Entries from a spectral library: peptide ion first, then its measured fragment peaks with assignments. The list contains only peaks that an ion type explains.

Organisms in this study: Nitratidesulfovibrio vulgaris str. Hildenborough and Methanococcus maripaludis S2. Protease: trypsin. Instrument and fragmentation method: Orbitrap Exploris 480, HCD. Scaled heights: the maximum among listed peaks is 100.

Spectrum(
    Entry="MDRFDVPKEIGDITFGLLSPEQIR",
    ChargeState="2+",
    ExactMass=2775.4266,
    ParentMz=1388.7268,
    peaks=[(175.119,21,"y1"),(399.236,3,"y3-NH3"),(403.176,9,"b3"),(416.264,16,"y3"),(550.243,4,"b4"),(625.337,3,"y5-NH3"),(642.351,9,"y5"),(665.274,100,"b5"),(712.372,5,"y6-NH3"),(729.393,7,"y6"),(764.342,38,"b6"),(842.483,3,"y7"),(989.490,6,"b8"),(1012.588,4,"y9"),(1056.573,3,"y19++"),(1118.522,12,"b9"),(1159.660,3,"y10"),(1257.191,3,"y22-NH3++"),(1260.690,4,"y11"),(1265.693,48,"y22++"),(1288.649,3,"b11"),(1355.746,3,"y12-H2O"),(1373.785,58,"y12"),(1379.733,29,"p-H2O++"),(1380.222,89,"p-NH3++"),(1403.670,46,"b12"),(1545.824,3,"y14"),(2013.110,7,"y18"),(2112.204,9,"y19")]
)
Match confidence: 99%

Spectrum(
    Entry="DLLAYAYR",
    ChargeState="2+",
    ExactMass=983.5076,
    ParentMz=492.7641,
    peaks=[(136.076,6,"Imm-Y"),(157.134,6,"int. LA-CO"),(175.120,18,"y1"),(185.129,7,"int. LA"),(199.181,9,"int. LL-CO"),(201.124,100,"a2"),(207.114,2,"int. AY-CO"),(227.177,3,"int. LL"),(229.119,56,"b2"),(235.109,5,"int. AY"),(306.148,2,"int. AYA"),(321.157,8,"y2-NH3"),(338.186,4,"y2"),(342.204,16,"b3"),(348.195,3,"int. LAY"),(392.195,5,"y3-NH3"),(409.221,16,"y3"),(413.244,2,"b4"),(555.260,3,"y4-NH3"),(572.285,68,"y4"),(756.407,87,"y6")]
)
Match confidence: 99%

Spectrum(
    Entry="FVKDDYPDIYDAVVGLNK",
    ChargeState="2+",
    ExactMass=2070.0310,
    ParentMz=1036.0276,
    peaks=[(120.081,12,"Imm-F"),(129.102,74,"y1-H2O"),(136.076,5,"Imm-Y"),(147.113,4,"y1"),(219.150,22,"a2"),(228.171,4,"int. VK"),(244.130,14,"y2-NH3"),(247.145,10,"b2"),(261.156,25,"y2"),(359.157,14,"int. KDD"),(374.241,6,"y3"),(394.125,6,"int. DDY"),(431.262,47,"y4"),(490.267,20,"b4"),(522.221,25,"int. KDDY"),(530.331,37,"y5"),(587.283,4,"b5-H2O"),(604.264,6,"int. PDIYD"),(605.294,33,"b5"),(629.399,10,"y6"),(675.300,7,"int. PDIYDA"),(686.306,4,"b11++"),(700.438,20,"y7"),(721.828,4,"b12++"),(740.362,18,"a6"),(750.350,4,"b6-H2O"),(768.358,46,"b6"),(815.463,12,"y8"),(912.959,49,"y16++"),(978.530,23,"y9"),(980.438,8,"b8"),(1027.020,7,"p-H2O++"),(1091.613,11,"y10"),(1093.523,10,"b9"),(1206.633,9,"y11"),(1286.677,4,"y12-NH3"),(1303.691,100,"y12"),(1371.606,5,"b11"),(1466.755,18,"y13"),(1541.716,6,"b13"),(1581.779,9,"y14"),(1640.774,5,"b14"),(1696.822,13,"y15")]
)
Match confidence: 99%

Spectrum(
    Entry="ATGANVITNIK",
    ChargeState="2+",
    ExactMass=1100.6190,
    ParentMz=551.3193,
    peaks=[(129.066,4,"int. GA"),(129.103,14,"y1-H2O"),(145.097,42,"a2"),(147.113,12,"y1"),(155.082,10,"b2-H2O"),(159.077,8,"int. TG"),(173.092,34,"b2"),(186.088,4,"int. AN"),(186.123,6,"int. NV-CO"),(212.104,36,"b3-H2O"),(214.119,6,"int. NV"),(216.098,4,"int. TN"),(230.114,15,"b3"),(243.109,9,"int. GAN"),(260.196,8,"y2"),(273.156,12,"a4"),(285.157,3,"int. ANV"),(301.152,9,"b4"),(311.173,4,"int. ITN-H2O"),(327.204,3,"int. NVI"),(329.183,9,"int. ITN"),(342.177,10,"int. GANV"),(344.158,6,"int. TGAN"),(374.240,14,"y3"),(415.196,4,"b5"),(428.250,4,"y8-NH3++"),(442.266,4,"int. ITNI"),(458.263,5,"y4-NH3"),(475.289,62,"y4"),(496.248,6,"b6-H2O"),(497.238,6,"b6-NH3"),(514.263,6,"b6"),(515.801,4,"y10++"),(542.311,10,"p-H2O++"),(570.363,4,"y5-H2O"),(588.373,100,"y5"),(687.442,40,"y6"),(784.459,7,"y7-NH3"),(801.486,58,"y7"),(872.523,16,"y8"),(912.520,4,"y9-NH3"),(929.543,81,"y9"),(1030.586,4,"y10")]
)
Match confidence: 99%